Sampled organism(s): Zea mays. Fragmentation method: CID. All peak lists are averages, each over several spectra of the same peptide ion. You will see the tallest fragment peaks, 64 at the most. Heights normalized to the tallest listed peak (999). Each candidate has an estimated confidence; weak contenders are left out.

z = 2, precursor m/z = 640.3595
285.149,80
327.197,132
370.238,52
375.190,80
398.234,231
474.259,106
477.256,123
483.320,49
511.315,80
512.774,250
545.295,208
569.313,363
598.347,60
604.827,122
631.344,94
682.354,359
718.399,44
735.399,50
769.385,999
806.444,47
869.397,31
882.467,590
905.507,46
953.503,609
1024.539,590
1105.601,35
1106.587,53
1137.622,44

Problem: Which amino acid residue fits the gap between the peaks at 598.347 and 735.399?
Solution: Here the gap is 137.052, a match for histidine (H) with its residue mass of 137.059.

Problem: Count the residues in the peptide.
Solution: Length: 13 residues.

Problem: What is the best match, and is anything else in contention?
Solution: {"AAIAALSHAVAER": 0.99}

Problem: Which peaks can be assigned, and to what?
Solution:
375.190  y3
474.259  y4
545.295  y5
682.354  y6
769.385  y7
882.467  y8
953.503  y9
477.256  y9 2+
1024.539  y10
512.774  y10 2+
1137.622  y11
569.313  y11 2+
604.827  y12 2+
327.197  b4
398.234  b5
511.315  b6
598.347  b7
735.399  b8
806.444  b9
905.507  b10
370.238  a5
483.320  a6
631.344  prec-H2O 2+